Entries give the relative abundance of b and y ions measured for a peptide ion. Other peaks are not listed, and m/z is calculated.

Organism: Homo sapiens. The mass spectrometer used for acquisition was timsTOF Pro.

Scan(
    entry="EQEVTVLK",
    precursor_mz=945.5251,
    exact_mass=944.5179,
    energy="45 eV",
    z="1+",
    mass_to_charge=[387.151, 460.313, 486.219, 559.381, 587.267, 686.336],
    i=[100, 75, 55, 92, 70, 21],
    ann=["b3", "y4", "b4", "y5", "b5", "b6"]
)

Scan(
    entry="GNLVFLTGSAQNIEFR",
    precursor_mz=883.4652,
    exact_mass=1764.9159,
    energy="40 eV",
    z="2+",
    mass_to_charge=[285.156, 322.187, 384.224, 451.230, 531.293, 564.314, 644.377, 678.357, 745.424, 806.416, 877.453, 964.485, 1021.506, 1122.554, 1235.638, 1382.706],
    i=[57, 55, 100, 66, 51, 32, 44, 21, 55, 29, 67, 45, 20, 13, 25, 26],
    ann=["b3", "y2", "b4", "y3", "b5", "y4", "b6", "y5", "b7", "y6", "y7", "y8", "y9", "y10", "y11", "y12"]
)

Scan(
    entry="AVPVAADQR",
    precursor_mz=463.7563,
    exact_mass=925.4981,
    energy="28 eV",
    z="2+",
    mass_to_charge=[303.178, 489.242, 560.279, 659.347, 756.400],
    i=[28, 76, 78, 42, 100],
    ann=["y2", "y4", "y5", "y6", "y7"]
)

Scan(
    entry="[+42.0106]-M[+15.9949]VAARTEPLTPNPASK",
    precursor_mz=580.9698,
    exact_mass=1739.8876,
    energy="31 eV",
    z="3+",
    mass_to_charge=[414.235, 516.278, 564.790, 613.316, 613.330, 714.378, 827.462, 914.440, 1027.524],
    i=[71, 84, 88, 100, 40, 11, 45, 80, 49],
    ann=["y8(2+)", "y5", "b10(2+)", "b11(2+)", "y6", "y7", "y8", "b8", "b9"]
)

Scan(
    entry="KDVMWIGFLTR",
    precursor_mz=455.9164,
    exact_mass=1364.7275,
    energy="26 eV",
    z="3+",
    mass_to_charge=[389.251, 474.238, 593.341, 660.317, 706.425, 830.423],
    i=[46, 38, 100, 36, 30, 22],
    ann=["y3", "b4", "y5", "b5", "y6", "b7"]
)

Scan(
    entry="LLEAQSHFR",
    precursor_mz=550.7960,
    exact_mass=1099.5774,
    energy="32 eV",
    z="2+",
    mass_to_charge=[356.218, 427.255, 459.246, 546.278, 674.337, 745.374, 874.417, 987.501],
    i=[15, 17, 22, 77, 44, 20, 100, 25],
    ann=["b3", "b4", "y3", "y4", "y5", "y6", "y7", "y8"]
)